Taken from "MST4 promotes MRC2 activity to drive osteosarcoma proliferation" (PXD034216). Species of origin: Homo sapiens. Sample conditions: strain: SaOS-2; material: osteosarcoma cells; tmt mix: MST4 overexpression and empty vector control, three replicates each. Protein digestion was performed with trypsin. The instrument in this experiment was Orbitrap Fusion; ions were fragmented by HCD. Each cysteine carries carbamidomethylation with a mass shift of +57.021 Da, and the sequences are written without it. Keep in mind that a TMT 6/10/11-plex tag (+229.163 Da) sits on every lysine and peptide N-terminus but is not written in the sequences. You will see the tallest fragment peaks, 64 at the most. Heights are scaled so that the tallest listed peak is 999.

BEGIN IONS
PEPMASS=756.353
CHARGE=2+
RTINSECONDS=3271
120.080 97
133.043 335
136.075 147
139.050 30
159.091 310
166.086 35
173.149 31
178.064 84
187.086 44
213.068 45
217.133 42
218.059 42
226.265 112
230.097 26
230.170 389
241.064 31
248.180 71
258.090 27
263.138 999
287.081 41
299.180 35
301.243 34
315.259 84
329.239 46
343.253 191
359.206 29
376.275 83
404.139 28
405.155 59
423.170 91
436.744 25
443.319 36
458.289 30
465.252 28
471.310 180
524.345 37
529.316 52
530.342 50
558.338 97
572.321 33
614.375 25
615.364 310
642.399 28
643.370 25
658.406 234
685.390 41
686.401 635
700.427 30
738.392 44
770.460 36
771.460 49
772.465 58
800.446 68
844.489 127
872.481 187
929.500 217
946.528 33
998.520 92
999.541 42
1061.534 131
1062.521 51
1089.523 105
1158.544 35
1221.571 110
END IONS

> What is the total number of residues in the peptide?
The peptide is 11 residues long.

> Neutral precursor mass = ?
1510.691 Da, the result of (m/z minus 1.00728) times 2.

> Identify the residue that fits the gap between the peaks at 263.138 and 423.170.
For a gap of 160.032, the match is cysteine (C) with carbamidomethylation, with residue mass 160.031.

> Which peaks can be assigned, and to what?
166.086 y1 +F; 263.138 y2 +P; 423.170 y3 +C; 343.253 b1 +L; 471.310 b2 +Q; 558.338 b3 +S; 615.364 b4 +G; 686.401 b5 +A; 872.481 b6 +W; 929.500 b7 +G; 1089.523 b8 +C; 405.155 y3-H2O; 315.259 a1; 443.319 a2; 530.342 a3; 658.406 a5; 844.489 a6; 1061.534 a8; 218.059 internal GC; 230.097 internal CP-CO; 258.090 internal CP; 404.139 internal WGC; 120.080 immonium F; 133.043 immonium C(cam); 159.091 immonium W; 230.170 intact tag

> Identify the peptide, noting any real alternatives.
LQSGAWGCCPF (prob. 99%)

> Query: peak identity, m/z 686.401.
The ion b5 accounts for m/z 686.401: the first 5 residues (LQSGA), charge 1+.

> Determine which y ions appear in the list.
y1, y2 and y3.

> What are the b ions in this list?
b1, b2, b3, b4, b5, b6, b7 and b8.

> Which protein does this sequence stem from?
Progranulin (GRN, P28799), residues 299 to 309.